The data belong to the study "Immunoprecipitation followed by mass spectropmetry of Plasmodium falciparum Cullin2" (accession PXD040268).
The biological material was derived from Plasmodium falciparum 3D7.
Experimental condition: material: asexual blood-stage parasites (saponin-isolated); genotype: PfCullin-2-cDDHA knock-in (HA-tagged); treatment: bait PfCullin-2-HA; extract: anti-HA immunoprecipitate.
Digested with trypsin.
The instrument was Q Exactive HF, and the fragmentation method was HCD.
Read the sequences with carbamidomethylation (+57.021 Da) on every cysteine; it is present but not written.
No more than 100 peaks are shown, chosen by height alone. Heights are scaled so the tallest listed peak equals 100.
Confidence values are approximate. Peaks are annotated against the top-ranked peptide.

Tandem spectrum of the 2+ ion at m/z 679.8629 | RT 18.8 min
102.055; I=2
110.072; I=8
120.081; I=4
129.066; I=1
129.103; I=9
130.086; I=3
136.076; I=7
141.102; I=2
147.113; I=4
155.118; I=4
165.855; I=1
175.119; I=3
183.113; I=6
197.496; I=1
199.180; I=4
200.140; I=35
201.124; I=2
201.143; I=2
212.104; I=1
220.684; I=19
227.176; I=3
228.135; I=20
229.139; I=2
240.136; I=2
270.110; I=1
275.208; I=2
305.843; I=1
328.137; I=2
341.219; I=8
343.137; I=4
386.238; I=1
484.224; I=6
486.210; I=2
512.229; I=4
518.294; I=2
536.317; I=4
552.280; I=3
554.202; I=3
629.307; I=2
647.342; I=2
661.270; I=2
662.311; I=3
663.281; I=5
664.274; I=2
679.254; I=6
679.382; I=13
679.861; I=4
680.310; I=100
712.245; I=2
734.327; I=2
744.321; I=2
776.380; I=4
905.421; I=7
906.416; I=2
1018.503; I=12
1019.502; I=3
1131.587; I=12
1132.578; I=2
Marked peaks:
147.113,y1
275.208,y2
518.294,y4
647.342,y5
776.380,y6
905.421,y7
1018.503,y8
1131.587,y9
228.135,b2
341.219,b3
129.103,y1-H2O
130.086,y1-NH3
386.238,y3-H2O
200.140,a2
679.861,p^2
199.180,int IL-CO
227.176,int IL
102.055,E immonium
201.143,a2 M+1
229.139,b2 M+1
906.416,y7 M+1
1019.502,y8 M+1
Possible peptides:
1. NILLEEENEKK - confident, 99%
Mods: none
Elemental formula: C58H99N15O22
Calculated mass: 1357.7089 Da
Precursor mass error: +1.7 ppm
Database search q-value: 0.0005
Protein's organism: Plasmodium falciparum
Residues whose order the peaks leave open: N1-I2, N8-E9